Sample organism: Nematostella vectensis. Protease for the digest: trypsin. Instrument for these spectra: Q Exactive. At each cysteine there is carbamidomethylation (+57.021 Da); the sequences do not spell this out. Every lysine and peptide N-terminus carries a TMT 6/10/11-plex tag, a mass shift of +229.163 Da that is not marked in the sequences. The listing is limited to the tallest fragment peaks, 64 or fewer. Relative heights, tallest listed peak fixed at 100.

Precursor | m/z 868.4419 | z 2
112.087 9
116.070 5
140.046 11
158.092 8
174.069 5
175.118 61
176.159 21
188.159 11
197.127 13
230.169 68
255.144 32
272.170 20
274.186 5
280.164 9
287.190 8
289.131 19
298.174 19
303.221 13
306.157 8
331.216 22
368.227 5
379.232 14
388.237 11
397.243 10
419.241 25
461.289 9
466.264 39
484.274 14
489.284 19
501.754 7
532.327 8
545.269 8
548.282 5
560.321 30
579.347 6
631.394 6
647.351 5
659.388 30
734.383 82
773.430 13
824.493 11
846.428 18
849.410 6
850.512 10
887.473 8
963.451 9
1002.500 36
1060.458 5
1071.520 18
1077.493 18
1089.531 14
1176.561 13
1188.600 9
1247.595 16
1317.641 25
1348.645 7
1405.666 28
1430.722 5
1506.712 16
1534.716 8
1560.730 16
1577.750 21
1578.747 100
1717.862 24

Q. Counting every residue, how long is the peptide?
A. Residues: 14.

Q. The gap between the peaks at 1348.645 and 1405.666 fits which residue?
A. A residue mass of 57.021, that of glycine (G), matches the observed gap of 57.021.

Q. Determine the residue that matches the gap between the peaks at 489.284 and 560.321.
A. The two peaks differ by 71.037; this matches alanine (A), residue mass 71.037.

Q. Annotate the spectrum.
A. {"175.12": "y1 +R", "306.16": "y2 +M", "419.24": "y3 +I", "548.28": "y4 +E", "647.35": "y5 +V", "734.38": "y6 +S", "849.41": "y7 +D", "963.45": "y8 +N", "1077.49": "y9 +N", "1176.56": "y10 +V", "1247.60": "y11 +A", "1348.65": "y12 +T", "1405.67": "y13 +G", "331.22": "b1 +T", "388.24": "b2 +G", "489.28": "b3 +T", "560.32": "b4 +A", "659.39": "b5 +V", "773.43": "b6 +N", "887.47": "b7 +N", "1002.50": "b8 +D", "1089.53": "b9 +S", "1188.60": "b10 +V", "1317.64": "b11 +E", "1430.72": "b12 +I", "158.09": "y1-NH3", "289.13": "y2-NH3", "1060.46": "y9-NH3", "1071.52": "b9-H2O", "303.22": "a1", "461.29": "a3", "532.33": "a4", "631.39": "a5", "112.09": "imm R-NH3", "230.17": "whole tag"}

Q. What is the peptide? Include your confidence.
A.
1. TGTAVNNDSVEIMR (99%)

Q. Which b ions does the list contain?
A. b1, b2, b3, b4, b5, b6, b7, b8, b9, b10, b11 and b12.

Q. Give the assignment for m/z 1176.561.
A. m/z 1176.561 is assigned as y10, that is, the last 10 residues (VNNDSVEIMR), charge 1+.